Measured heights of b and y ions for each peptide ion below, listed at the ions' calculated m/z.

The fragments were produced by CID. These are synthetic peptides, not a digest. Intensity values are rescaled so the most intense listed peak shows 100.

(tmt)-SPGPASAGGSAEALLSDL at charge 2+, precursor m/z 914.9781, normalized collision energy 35
    317.202 71 b(1)
    414.255 10 b(2)
    447.245 32 y(4)
    471.276 13 b(3)
    560.329 23 y(5)
    568.329 3 b(4)
    631.366 32 y(6)
    639.366 55 b(5)
    726.398 100 b(6)
    760.409 23 y(7)
    797.435 74 b(7)
    831.446 32 y(8)
    854.457 39 b(8)
    975.499 13 y(10)
    998.510 26 b(10)
    1032.521 45 y(11)
    1069.548 35 b(11)
    1103.558 19 y(12)
    1190.590 26 y(13)
    1198.590 48 b(12)
    1269.627 39 b(13)
    1358.680 6 y(15)
    1382.711 71 b(14)
    1415.701 6 y(16)
    1495.795 10 b(15)
    1512.754 87 y(17)

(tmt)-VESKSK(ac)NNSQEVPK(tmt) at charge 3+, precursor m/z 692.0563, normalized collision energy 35
    376.276 4 y(1)
    465.777 1 b(6)^2+
    473.328 100 y(2)
    522.798 3 b(7)^2+
    572.397 15 y(3)
    579.819 5 b(8)^2+
    623.335 4 b(9)^2+
    657.864 1 y(9)^2+
    673.408 7 b(4)
    701.440 9 y(4)
    751.886 16 b(11)^2+
    801.420 42 b(12)^2+
    829.498 5 y(5)
    849.947 1 b(13)^2+
    916.530 4 y(6)
    930.546 5 b(6)
    1030.573 1 y(7)
    1044.589 2 b(7)
    1158.632 2 b(8)
    1245.664 1 b(9)

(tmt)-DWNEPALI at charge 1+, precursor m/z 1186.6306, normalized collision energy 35
    345.197 5 b(1)
    413.276 1 y(4)
    531.276 11 b(2)
    645.319 34 b(3)
    774.362 100 b(4)
    842.441 1 y(7)
    871.415 12 b(5)
    942.452 49 b(6)
    1055.536 70 b(7)

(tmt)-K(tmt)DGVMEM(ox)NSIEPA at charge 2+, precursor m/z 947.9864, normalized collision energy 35
    559.818 3 b(6)^2+
    587.428 6 b(1)
    690.357 3 b(8)^2+
    702.455 14 b(2)
    733.873 10 b(9)^2+
    759.477 2 b(3)
    790.415 17 b(10)^2+
    854.936 100 b(11)^2+
    858.545 11 b(4)
    903.463 59 b(12)^2+
    906.387 3 y(8)
    989.585 3 b(5)
    1118.628 3 b(6)
    1579.822 2 b(10)
    1708.865 2 b(11)

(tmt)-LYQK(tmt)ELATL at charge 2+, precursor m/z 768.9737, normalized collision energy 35
    343.254 7 b(1)
    496.321 5 b(4)^2+
    506.318 5 b(2)
    546.313 5 y(5)
    560.842 52 b(5)^2+
    617.384 63 b(6)^2+
    634.376 4 b(3)
    652.903 100 b(7)^2+
    703.426 41 b(8)^2+
    903.571 6 y(6)
    991.634 2 b(4)
    1031.630 4 y(7)
    1120.677 2 b(5)
    1194.693 13 y(8)
    1233.761 1 b(6)
    1304.798 1 b(7)

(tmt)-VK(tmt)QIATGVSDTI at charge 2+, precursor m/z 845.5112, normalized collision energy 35
    329.239 2 b(1)
    550.366 10 b(6)^2+
    578.876 27 b(7)^2+
    628.411 29 b(8)^2+
    671.927 13 b(9)^2+
    681.396 2 y(11)^2+
    686.497 3 b(2)
    692.346 2 y(7)
    729.440 100 b(10)^2+
    763.383 2 y(8)
    779.964 24 b(11)^2+
    814.555 12 b(3)
    927.639 10 b(4)
    998.676 13 b(5)
    1099.724 7 b(6)
    1156.745 3 b(7)
    1255.814 5 b(8)
    1361.784 3 y(11)
    1457.873 1 b(10)

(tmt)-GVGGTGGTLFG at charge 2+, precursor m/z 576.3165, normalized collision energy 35
    223.108 33 y(2)
    336.192 4 y(3)
    386.260 7 b(2)
    443.282 4 b(3)
    494.261 2 y(5)
    500.303 4 b(4)
    551.282 11 y(6)
    601.351 4 b(5)
    652.330 2 y(7)
    658.372 4 b(6)
    709.352 2 y(8)
    715.394 4 b(7)
    766.373 4 y(9)
    816.441 15 b(8)
    929.525 100 b(9)

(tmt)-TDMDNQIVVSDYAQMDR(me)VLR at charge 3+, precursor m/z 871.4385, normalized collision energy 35
    279.198 24 y(4)^2+
    288.203 2 y(2)
    331.218 8 b(1)
    387.271 8 y(3)
    402.231 4 y(6)^2+
    446.245 35 b(2)
    466.261 6 y(7)^2+
    501.779 12 y(8)^2+
    557.388 12 y(4)
    577.285 13 b(3)
    583.311 100 y(9)^2+
    640.824 5 y(10)^2+
    672.415 6 y(5)
    684.340 7 y(11)^2+
    692.312 64 b(4)
    733.875 9 y(12)^2+
    783.409 17 y(13)^2+
    803.456 7 y(6)
    806.355 18 b(5)
    839.951 85 y(14)^2+
    903.980 2 y(15)^2+
    931.514 6 y(7)
    934.414 40 b(6)
    961.002 86 y(16)^2+
    1002.551 14 y(8)
    1018.515 9 y(17)^2+
    1047.498 29 b(7)
    1084.035 89 y(18)^2+
    1113.522 6 b(17)^2+
    1141.549 29 y(19)^2+
    1146.566 30 b(8)
    1163.056 11 b(18)^2+
    1165.615 10 y(9)
    1219.598 77 b(19)^2+
    1245.635 17 b(9)
    1280.642 2 y(10)
    1332.667 7 b(10)
    1367.674 6 y(11)
    1447.694 29 b(11)
    1466.742 4 y(12)
    1565.810 2 y(13)

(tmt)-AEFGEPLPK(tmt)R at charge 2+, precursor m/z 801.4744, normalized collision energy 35
    301.207 8 b(1)
    420.287 8 y(5)^2+
    430.250 26 b(2)
    484.808 2 y(6)^2+
    513.319 3 y(7)^2+
    532.377 2 y(2)
    577.318 15 b(3)
    586.853 28 y(8)^2+
    629.430 23 y(3)
    634.340 16 b(4)
    651.374 7 y(9)^2+
    714.419 26 b(9)^2+
    742.514 11 y(4)
    763.382 90 b(5)
    839.566 100 y(5)
    860.435 6 b(6)
    968.609 5 y(6)
    973.519 19 b(7)
    1025.630 21 y(7)
    1172.699 24 y(8)
    1301.741 11 y(9)
    1427.830 14 b(9)

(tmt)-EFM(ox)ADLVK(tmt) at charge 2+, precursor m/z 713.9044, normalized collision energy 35
    359.213 20 b(1)
    376.276 36 y(1)
    475.344 12 y(2)
    506.281 14 b(2)
    588.428 100 y(3)
    653.317 7 b(3)
    703.455 9 y(4)
    724.354 2 b(4)
    774.492 17 y(5)
    839.381 52 b(5)
    921.528 5 y(6)
    952.465 9 b(6)
    1051.533 17 b(7)
    1068.596 11 y(7)

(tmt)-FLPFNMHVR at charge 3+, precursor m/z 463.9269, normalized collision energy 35
    175.119 6 y(1)
    206.127 6 y(3)^2+
    271.647 6 y(4)^2+
    274.187 15 y(2)
    328.668 9 y(5)^2+
    377.239 11 b(1)
    402.203 1 y(6)^2+
    411.246 43 y(3)
    450.729 7 y(7)^2+
    490.323 100 b(2)
    507.271 1 y(8)^2+
    542.287 31 y(4)
    558.797 12 b(7)^2+
    587.375 1 b(3)
    608.331 7 b(8)^2+
    656.330 42 y(5)
    734.444 19 b(4)
    803.398 5 y(6)
    848.487 15 b(5)
    900.451 1 y(7)
    979.527 4 b(6)

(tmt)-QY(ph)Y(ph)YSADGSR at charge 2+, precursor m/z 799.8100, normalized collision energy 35
    262.151 2 y(2)
    319.172 75 y(3)
    358.229 10 b(1)
    434.199 14 y(4)
    505.237 9 y(5)
    592.269 14 y(6)
    601.258 5 b(2)
    755.332 11 y(7)
    844.288 8 b(3)
    998.362 3 y(8)
    1007.351 19 b(4)
    1094.383 5 b(5)
    1165.421 11 b(6)
    1241.391 8 y(9)
    1280.448 100 b(7)
    1337.469 5 b(8)
    1424.501 4 b(9)